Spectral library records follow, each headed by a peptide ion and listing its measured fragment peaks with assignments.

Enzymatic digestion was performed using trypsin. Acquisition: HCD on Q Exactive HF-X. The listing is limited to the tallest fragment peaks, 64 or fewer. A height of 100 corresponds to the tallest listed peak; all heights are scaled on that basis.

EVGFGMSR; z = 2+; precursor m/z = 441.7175
(102.09;33)  (104.05;5)[M immonium]  (110.07;5)  (120.08;23)[F immonium]  (123.12;13)
(128.11;5)  (129.10;6)  (130.09;5)  (136.08;3)  (147.11;7)
(173.13;100)  (174.09;3)  (175.12;4)[y1+]  (177.10;10)  (183.12;17)
(199.18;3)  (201.13;41)[a2+]  (202.09;5)  (202.11;7)  (205.10;2)
(209.11;6)  (211.11;5)[b2-H2O+]  (216.13;31)  (217.14;7)  (226.12;5)
(229.12;10)[b2+]  (230.08;7)  (234.18;4)  (237.13;20)  (244.17;11)
(245.13;3)[y2-NH3+]  (249.10;3)  (262.15;4)[y2+]  (265.12;5)  (266.16;5)
(284.18;10)  (315.21;4)  (322.19;3)  (334.73;30)  (339.21;3)
(343.17;3)  (347.21;6)  (355.21;9)  (390.73;3)  (393.20;3)[y3+]
(410.24;3)  (428.29;3)  (450.22;28)[y4+]  (468.30;6)  (485.29;6)
(505.27;2)  (519.31;2)  (541.38;11)  (547.30;3)  (585.38;15)
(597.29;3)[y5+]  (628.43;3)  (638.41;4)  (654.31;24)[y6+]  (693.41;23)
(699.42;16)  (751.50;3)  (780.45;5)  (894.49;5)
Est. probability: 99%

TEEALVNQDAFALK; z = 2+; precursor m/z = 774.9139
(110.07;13)  (120.08;15)[F immonium]  (129.10;20)[y1-H2O+]  (130.09;7)[y1-NH3+]  (136.08;6)
(147.11;20)[y1+]  (155.08;8)  (159.12;7)  (171.12;8)  (175.12;10)
(187.11;8)  (197.13;6)  (201.09;8)  (203.11;17)[a2+]  (215.14;37)
(225.13;7)  (228.14;10)  (231.10;24)[b2+]  (240.14;9)  (243.14;54)
(258.15;16)  (260.20;8)[y2+]  (300.94;8)  (325.19;6)  (347.23;14)
(360.15;16)[b3+]  (367.08;7)  (418.27;7)  (431.18;16)[b4+]  (484.33;9)
(497.24;6)  (504.22;11)  (504.72;19)  (548.23;6)  (552.31;10)
(568.13;83)  (570.81;24)  (587.76;8)  (588.25;7)  (595.76;11)
(596.26;43)  (596.76;100)  (652.81;6)  (653.31;21)  (723.30;10)
(765.37;22)  (807.45;9)  (825.46;13)  (839.46;12)  (869.37;6)
(870.37;12)  (906.48;23)[y8+]  (982.50;52)  (1005.55;21)[y9+]  (1006.57;7)
(1029.58;6)  (1043.56;11)  (1064.51;6)  (1095.46;7)  (1118.64;10)[y10+]
(1140.61;27)  (1189.68;7)[y11+]  (1191.52;26)  (1192.52;59)
Est. probability: 99%